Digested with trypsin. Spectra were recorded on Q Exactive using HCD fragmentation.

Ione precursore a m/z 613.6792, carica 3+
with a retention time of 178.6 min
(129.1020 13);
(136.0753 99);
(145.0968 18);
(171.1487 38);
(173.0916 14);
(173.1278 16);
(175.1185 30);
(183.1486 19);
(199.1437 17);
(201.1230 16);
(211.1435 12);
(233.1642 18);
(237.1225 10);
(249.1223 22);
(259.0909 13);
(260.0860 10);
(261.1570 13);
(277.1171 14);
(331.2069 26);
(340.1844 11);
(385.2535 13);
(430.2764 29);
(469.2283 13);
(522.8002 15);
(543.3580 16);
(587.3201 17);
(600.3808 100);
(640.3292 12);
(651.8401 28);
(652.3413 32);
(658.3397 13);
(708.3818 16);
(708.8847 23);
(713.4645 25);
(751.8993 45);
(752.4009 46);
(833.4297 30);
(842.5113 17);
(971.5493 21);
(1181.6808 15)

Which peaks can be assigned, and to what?
171.1487 (a2); 175.1185 (y1); 199.1437 (b2); 260.0860 (int SGD); 331.2069 (y3); 340.1844 (int PIE); 430.2764 (y4); 469.2283 (int PIEE); 543.3580 (y5); 600.3808 (y6); 640.3292 (b7-18); 658.3397 (b7); 713.4645 (y7); 842.5113 (y8); 971.5493 (y9); 1181.6808 (y11)

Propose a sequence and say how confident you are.
  VVSGDVTPIEEIGLVGVR 0.99

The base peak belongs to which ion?
The identity of the m/z 600.3808 peak is y6: the last 6 residues (GLVGVR), charge 1+.